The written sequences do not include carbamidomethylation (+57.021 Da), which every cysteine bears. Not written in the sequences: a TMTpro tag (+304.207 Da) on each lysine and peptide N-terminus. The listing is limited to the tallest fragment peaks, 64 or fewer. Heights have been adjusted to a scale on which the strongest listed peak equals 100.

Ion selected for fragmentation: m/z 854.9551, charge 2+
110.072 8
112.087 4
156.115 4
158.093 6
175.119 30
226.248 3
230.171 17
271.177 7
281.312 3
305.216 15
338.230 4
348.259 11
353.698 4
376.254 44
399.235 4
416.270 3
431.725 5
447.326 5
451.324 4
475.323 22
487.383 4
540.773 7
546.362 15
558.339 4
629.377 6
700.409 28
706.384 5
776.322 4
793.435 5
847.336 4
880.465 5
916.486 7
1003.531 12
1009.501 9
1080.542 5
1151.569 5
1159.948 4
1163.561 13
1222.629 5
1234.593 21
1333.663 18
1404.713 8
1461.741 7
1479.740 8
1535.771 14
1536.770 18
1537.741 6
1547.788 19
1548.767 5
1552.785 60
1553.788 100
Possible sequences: {"AVACSSEAAAAQLR": "firm, 99%"}
Modified residues: only the fixed ones
Chemical formula: C64[13C]7H122N20[15N]2O24S
Backbone bonds with an ion: 12 of 13
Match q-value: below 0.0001
Order taken from the database: Q12-L13
Assigned peaks: 112.087: immonium R-NH3, 158.093: y1-NH3+, 175.119: y1+, 271.177: y2-NH3+, 305.216: whole tag, 348.259: a1+, 376.254: b1+, 399.235: y3-NH3+, 416.270: y3+, 447.326: a2+, 475.323: b2+, 546.362: b3+, 558.339: y5+, 629.377: y6+, 700.409: y7+, 706.384: b4+, 793.435: b5+, 880.465: b6+, 916.486: y9+, 1003.531: y10+, 1009.501: b7+, 1080.542: b8+, 1151.569: b9+, 1163.561: y11+, 1222.629: b10+, 1234.593: y12+, 1333.663: y13+

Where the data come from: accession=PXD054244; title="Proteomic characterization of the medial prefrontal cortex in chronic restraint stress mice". The analysed material came from Mus musculus. Conditions of this sample: material: medial prefrontal cortex. The protease used was trypsin. The spectra were recorded on Orbitrap Fusion Lumos.